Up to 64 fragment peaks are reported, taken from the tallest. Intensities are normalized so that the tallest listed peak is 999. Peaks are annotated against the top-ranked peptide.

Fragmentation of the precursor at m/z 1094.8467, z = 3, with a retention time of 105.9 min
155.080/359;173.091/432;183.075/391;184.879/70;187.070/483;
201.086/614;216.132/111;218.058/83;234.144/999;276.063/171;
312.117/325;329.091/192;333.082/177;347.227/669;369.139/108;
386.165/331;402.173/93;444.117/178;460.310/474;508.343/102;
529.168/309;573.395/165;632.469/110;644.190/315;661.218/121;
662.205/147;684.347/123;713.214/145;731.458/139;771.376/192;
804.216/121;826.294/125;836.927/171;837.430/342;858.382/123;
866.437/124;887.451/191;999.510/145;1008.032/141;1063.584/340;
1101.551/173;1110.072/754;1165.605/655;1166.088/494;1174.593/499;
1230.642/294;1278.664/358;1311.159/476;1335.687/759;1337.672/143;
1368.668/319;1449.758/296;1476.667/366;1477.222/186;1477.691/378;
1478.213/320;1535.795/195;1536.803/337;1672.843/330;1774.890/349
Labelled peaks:
234.144	y2
1335.687	y15
1110.072	y23^2+
347.227	y3
201.086	b2
187.070	int. EG
460.310	y4
173.091	a2
183.075	b2-H2O
1278.664	y14
837.430	y18^2+ iso1
1063.584	y11
1536.803	y17 iso1
1672.843	y18
312.117	b3-H2O
644.190	b6-H2O
529.168	b5-H2O
1230.642	y25^2+
1535.795	y17
887.451	y19^2+
333.082	int. GC[Carbamidomethyl]D
1101.551	y23-NH3^2+
836.927	y18^2+
276.063	int. C[Carbamidomethyl]D
573.395	y5
662.205	b6
999.510	y21-NH3^2+
1008.032	y21^2+
731.458	y7
804.216	b7-H2O
216.132	y2-H2O
369.139	b4-H2O
218.058	int. GC[Carbamidomethyl]
First choice: EAEGC[Carbamidomethyl]DC[Carbamidomethyl]LQGFQLTHSLGGGTGSGMGTLLISK selected as M+1
Certainty: tentative
Alternatives: EAEGC[Carbamidomethyl]DC[Carbamidomethyl]LQ[Deamidated]GFQLTHSLGGGTGSGMGTLLISK - speculative
The extra dalton could be deamidation or an isotope peak.

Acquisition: Digestion enzyme: trypsin. The instrument was Q Exactive.